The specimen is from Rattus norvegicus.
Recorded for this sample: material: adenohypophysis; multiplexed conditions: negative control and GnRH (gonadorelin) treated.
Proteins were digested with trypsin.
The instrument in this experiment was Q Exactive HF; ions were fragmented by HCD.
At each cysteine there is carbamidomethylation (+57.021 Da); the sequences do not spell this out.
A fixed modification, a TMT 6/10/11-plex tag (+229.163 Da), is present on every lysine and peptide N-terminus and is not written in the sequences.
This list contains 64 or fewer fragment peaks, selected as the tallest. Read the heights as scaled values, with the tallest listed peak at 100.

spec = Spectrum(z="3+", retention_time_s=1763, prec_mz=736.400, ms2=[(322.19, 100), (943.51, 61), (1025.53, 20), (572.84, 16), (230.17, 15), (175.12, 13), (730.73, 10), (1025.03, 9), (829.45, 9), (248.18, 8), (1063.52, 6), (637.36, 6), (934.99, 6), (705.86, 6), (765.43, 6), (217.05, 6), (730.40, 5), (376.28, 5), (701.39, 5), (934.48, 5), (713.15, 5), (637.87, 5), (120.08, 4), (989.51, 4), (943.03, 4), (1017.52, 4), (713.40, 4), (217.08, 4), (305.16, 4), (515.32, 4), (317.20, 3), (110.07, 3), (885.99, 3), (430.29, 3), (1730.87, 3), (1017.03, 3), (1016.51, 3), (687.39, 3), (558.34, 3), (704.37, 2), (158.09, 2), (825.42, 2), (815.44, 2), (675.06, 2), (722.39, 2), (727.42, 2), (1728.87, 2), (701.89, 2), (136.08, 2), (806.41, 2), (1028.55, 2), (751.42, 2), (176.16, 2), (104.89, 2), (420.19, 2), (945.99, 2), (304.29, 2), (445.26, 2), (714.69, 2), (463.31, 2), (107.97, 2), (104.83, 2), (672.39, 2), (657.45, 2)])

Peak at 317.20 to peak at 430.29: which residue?
That is a gap of 113.09, so it matches leucine or isoleucine (L/I) (residue mass 113.08).

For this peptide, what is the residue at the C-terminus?
Arginine, R.

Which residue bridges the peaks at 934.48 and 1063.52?
The gap amounts to 129.04; the matching residue is glutamate (E) at residue mass 129.04.

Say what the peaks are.
y1 +R (175.12), y2 +F (322.19), y6 (806.41), y7 +Q (934.48), y8 +E (1063.52), y11²⁺ +NKD (825.42), y13²⁺ +LQ (945.99), b1 +S (317.20), b2 +L (430.29), b3 +Q (558.34), b4 +N (672.39), b5²⁺ +K (515.32), b6²⁺ +D (572.84), b7²⁺ +E (637.36), b8²⁺ +Q (701.39), b9²⁺ +Q (765.43), b10²⁺ +Q (829.45), b11²⁺ +L (885.99), b12²⁺ +D (943.51), b13²⁺ +F (1017.03), y1-NH3 (158.09), y2-NH3 (305.16), y3-NH3 (420.19), b12-NH3²⁺ (934.99), precursor-H2O³⁺ (730.40), precursor-NH3³⁺ (730.73), imm F (120.08), whole tag (230.17), b13²⁺ M+1 (1017.52)

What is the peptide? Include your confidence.
SLQNKDEQQQLDFR 99%

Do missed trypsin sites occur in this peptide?
1 missed: after K5.